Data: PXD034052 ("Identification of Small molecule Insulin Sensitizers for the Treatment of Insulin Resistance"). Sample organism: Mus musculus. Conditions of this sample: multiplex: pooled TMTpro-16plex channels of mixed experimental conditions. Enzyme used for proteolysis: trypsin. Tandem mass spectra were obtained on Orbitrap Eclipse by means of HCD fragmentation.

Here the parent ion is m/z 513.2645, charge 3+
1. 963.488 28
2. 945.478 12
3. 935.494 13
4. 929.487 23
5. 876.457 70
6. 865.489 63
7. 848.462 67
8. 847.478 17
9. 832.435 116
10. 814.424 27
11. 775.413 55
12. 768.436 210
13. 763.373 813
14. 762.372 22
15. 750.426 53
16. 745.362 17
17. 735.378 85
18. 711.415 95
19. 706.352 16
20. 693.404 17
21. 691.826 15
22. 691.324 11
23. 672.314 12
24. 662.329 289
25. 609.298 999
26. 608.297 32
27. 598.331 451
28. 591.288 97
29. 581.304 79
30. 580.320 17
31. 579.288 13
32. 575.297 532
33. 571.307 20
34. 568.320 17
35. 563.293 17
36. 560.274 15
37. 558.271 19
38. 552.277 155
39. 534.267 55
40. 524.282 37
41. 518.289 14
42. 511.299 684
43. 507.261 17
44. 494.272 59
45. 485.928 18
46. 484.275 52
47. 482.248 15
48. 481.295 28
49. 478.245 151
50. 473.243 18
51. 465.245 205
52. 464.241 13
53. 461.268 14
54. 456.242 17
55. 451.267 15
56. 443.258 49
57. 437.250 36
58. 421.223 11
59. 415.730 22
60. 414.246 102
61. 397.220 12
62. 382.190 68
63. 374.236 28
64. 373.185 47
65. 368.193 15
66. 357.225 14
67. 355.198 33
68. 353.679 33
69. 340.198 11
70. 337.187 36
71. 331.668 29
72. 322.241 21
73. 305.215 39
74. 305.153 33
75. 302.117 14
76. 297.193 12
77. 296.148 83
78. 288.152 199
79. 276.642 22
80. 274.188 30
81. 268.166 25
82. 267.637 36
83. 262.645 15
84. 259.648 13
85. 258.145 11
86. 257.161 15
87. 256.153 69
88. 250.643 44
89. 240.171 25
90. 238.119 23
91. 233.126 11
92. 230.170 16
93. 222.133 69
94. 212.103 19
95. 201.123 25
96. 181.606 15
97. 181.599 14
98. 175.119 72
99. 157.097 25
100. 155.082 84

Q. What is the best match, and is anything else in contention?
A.
* [+304.2071]-C[+57.0215]SGPGLSPGM[+15.9949]VR	firm, 99%

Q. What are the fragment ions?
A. GP internal (155.08), y1 (175.12), LS internal (201.12), GPG internal (212.10), y5-CH4SO(2+) (256.15), y2-NH3 (257.16), GLS internal (258.15), PGL internal (268.17), y2 (274.19), y5(2+) (288.15), PGM[+15.9949] internal (302.12), intact tag (305.22), y6(2+) (331.67), PGLS internal (355.20), y3-CH4SO (357.23), y4-CH4SO (414.25), y3 (421.22), a1 (437.25), y9-H2O(2+) (456.24), b1 (465.25), y4 (478.25), precursor-H2O(3+) (507.26), y5-CH4SO (511.30), a2 (524.28), b2-H2O (534.27), b2 (552.28), y5-NH3 (558.27), y5 (575.30), a3 (581.30), b3-H2O (591.29), y6-CH4SO (598.33), b3 (609.30), y6 (662.33), b4 (706.35), y7-CH4SO (711.42), a5 (735.38), b5-H2O (745.36), b5 (763.37), y8-CH4SO (768.44), y7 (775.41), y8-H2O (814.42), y8 (832.44), a6 (848.46), y9-CH4SO (865.49), b6 (876.46), y9 (929.49), a7 (935.49), b7-H2O (945.48), b7 (963.49)

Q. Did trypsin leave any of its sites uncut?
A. The peptide contains none.

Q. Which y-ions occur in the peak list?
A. y1, y2, y3, y4, y5, y6, y7, y8 and y9.